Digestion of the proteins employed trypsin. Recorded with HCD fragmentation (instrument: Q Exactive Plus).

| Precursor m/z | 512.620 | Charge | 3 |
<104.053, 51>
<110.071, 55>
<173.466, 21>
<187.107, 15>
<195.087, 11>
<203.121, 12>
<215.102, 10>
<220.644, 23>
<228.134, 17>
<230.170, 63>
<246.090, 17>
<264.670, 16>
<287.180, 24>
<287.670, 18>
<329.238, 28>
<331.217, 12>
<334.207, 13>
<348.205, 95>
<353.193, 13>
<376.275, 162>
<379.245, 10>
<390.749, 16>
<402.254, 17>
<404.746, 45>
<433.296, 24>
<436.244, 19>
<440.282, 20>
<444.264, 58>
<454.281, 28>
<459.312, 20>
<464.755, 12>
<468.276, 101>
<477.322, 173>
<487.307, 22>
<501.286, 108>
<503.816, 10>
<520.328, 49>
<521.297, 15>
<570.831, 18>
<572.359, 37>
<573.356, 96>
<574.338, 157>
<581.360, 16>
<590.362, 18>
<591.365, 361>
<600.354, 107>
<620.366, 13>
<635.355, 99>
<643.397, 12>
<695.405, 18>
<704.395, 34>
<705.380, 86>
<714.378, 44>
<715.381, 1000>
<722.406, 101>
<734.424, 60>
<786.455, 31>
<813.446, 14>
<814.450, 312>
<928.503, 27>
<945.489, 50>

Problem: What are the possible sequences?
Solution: [TMT6plex]-VDGVDVMNTK[TMT6plex]
Chance of being right: 99%

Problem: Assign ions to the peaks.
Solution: 715.381 = b5, 591.365 = y3, 814.450 = b6, 477.322 = y2, 376.275 = y1, 574.338 = y3-NH3, 501.286 = b3, 600.354 = b4, 722.406 = y4, 573.356 = y3-H2O, 705.380 = y4-NH3, 230.170 = intact tag, 444.264 = b2, 104.053 = Imm-M, 945.489 = b7, 572.359 = a4, 704.395 = y4-H2O, 786.455 = a6, 329.238 = b1, 287.180 = y3-H2O++, 459.312 = y2-H2O, 287.670 = y3-NH3++, 246.090 = internal-MN, 187.107 = internal-VD-CO, 353.193 = y4-NH3++, 215.102 = internal-VD

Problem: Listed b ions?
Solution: b1, b2, b3, b4, b5, b6 and b7.

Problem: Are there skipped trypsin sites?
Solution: None.

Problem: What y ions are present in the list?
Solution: y1, y2, y3 and y4.

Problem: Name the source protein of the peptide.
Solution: Glucose-6-phosphate isomerase (CTHT_0035120, G0S6P5, Chaetomium thermophilum), residues 121 to 130.